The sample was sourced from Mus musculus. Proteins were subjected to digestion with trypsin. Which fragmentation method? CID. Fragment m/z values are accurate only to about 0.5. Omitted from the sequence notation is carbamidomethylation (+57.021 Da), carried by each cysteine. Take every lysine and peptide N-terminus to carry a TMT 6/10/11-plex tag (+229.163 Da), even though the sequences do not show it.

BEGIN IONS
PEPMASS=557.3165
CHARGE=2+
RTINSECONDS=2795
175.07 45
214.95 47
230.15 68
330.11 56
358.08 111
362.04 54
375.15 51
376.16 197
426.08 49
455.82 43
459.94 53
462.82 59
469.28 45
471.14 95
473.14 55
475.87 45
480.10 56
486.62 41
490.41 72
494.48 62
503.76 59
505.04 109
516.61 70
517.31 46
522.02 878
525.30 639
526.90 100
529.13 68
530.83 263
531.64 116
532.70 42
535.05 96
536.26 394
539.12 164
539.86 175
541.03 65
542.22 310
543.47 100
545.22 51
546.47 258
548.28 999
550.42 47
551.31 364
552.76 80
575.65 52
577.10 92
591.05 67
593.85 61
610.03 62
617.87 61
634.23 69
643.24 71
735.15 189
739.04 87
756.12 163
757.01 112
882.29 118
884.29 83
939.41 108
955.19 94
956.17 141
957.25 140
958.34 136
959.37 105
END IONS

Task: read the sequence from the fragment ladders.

Neutral mass 1112.618 Da (precursor m/z 557.3165, 2+).

y ions read from the C-terminal end; the starting point is water plus a proton (19.018):
y1 175.07: +156.05 = R
y ion 480.10: +305.03 = a stretch of undetermined residues
y ion 643.24: +163.14 = Y
y ion 756.12: +112.88 = L/I
Last y ion to MH+: 357.51 = Q with the terminal +229.16

b-ion series, N-terminus onward, starting at 1.007 (a proton):
b1 358.08: +357.07 = Q with the terminal +229.16
b2 471.14: +113.06 = L/I
b3 634.23: +163.09 = Y
b4 735.15: +100.92 = T
b5 882.29: +147.14 = F
b6 939.41: +57.12 = G
Difference between MH+ less water and the last b ion: 156.21 = R

Calculated mass 1112.618 Da; matched peptide QLYTFGR. These steps cannot tell L from I.

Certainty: 98%
Peak annotations:
- y1, 175.07
- y2-NH3, 214.95
- a1, 330.11
- b1, 358.08
- y3-NH3, 362.04
- b2, 471.14
- y4, 480.10
- prec-H2O 2+, 548.28
- b3, 634.23
- y5, 643.24
- b4, 735.15
- y6, 756.12
- b5, 882.29
- b6, 939.41